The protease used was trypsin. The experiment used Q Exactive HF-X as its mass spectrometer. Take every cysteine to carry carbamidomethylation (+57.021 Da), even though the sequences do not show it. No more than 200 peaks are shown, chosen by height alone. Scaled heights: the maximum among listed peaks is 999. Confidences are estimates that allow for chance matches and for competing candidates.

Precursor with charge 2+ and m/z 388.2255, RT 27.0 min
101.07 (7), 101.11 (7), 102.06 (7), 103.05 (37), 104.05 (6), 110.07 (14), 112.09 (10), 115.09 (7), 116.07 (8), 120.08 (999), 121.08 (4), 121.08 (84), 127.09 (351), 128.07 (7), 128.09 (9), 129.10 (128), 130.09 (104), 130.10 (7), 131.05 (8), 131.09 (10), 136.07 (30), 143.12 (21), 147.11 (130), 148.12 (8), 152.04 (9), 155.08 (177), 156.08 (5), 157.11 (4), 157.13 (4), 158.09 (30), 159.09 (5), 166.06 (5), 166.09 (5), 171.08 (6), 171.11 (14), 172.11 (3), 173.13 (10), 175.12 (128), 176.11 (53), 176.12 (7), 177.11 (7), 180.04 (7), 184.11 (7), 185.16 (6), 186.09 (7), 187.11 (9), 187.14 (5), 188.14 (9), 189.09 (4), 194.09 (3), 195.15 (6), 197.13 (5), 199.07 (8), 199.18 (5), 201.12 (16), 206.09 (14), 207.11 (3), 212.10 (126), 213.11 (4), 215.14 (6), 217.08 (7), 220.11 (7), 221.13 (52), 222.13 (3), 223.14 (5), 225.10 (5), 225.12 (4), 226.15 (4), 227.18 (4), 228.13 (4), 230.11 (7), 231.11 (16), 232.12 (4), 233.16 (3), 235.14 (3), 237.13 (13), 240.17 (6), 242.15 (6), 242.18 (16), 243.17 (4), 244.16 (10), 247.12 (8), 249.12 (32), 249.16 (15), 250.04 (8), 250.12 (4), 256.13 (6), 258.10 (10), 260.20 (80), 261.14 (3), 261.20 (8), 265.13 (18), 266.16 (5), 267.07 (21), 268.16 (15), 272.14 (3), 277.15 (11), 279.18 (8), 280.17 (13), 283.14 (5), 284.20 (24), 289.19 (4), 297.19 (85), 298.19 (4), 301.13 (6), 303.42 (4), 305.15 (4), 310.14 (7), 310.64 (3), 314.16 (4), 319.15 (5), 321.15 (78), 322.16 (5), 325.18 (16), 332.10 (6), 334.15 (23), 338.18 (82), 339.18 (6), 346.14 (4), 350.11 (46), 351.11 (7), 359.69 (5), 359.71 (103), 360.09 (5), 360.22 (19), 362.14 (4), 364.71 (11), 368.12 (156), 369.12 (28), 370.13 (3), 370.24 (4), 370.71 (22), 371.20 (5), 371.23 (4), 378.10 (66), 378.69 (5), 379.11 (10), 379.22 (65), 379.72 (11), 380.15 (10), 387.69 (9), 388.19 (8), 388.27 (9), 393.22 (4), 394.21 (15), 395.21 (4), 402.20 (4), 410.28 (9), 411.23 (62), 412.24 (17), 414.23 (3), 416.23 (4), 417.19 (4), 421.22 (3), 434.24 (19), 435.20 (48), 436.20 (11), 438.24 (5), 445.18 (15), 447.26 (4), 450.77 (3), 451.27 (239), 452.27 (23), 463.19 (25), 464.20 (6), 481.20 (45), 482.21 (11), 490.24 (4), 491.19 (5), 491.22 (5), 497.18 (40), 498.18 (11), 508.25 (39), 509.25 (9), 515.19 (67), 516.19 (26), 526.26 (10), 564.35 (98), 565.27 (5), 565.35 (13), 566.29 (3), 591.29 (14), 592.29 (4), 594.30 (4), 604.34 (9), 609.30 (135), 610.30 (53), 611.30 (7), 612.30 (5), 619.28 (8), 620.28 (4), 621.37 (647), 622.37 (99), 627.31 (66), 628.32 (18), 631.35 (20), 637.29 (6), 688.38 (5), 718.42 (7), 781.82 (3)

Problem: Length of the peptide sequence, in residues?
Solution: The peptide has 7 residues.

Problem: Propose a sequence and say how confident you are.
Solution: {"GPGLIYR": "confident, 99%"}

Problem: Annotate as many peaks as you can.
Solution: 175.12 is y1, 338.18 is y2, 451.27 is y3, 564.35 is y4, 621.37 is y5, 718.42 is y6, 359.71 is y6^2, 155.08 is b2, 212.10 is b3, 325.18 is b4, 157.11 is y1-H2O, 158.09 is y1-NH3, 321.15 is y2-NH3, 434.24 is y3-NH3, 604.34 is y5-NH3, 194.09 is b3-H2O, 127.09 is a2, 184.11 is a3, 297.19 is a4, 379.22 is parent-H2O^2, 143.12 is internal GL-CO, 171.11 is internal GL, 199.18 is internal LI-CO, 227.18 is internal LI, 249.16 is internal IY-CO, 268.16 is internal PGL, 277.15 is internal IY, 284.20 is internal GLI, 447.26 is internal GLIY, 112.09 is imm(R-NH3), 136.07 is imm(Y), 128.09 is a2 iso1, 156.08 is b2 iso1, 176.12 is y1 iso1, 213.11 is b3 iso1, 298.19 is a4 iso1, 322.16 is y2-NH3 iso1, 339.18 is y2 iso1, 360.22 is y6^2 iso1, 379.72 is parent-H2O^2 iso1, 452.27 is y3 iso1, 565.35 is y4 iso1, 622.37 is y5 iso1

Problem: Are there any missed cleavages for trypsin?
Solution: No site was missed.

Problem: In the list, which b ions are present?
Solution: b2, b3 and b4.

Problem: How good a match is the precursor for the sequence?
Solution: Expected m/z 388.2267; deviation -3.1 ppm.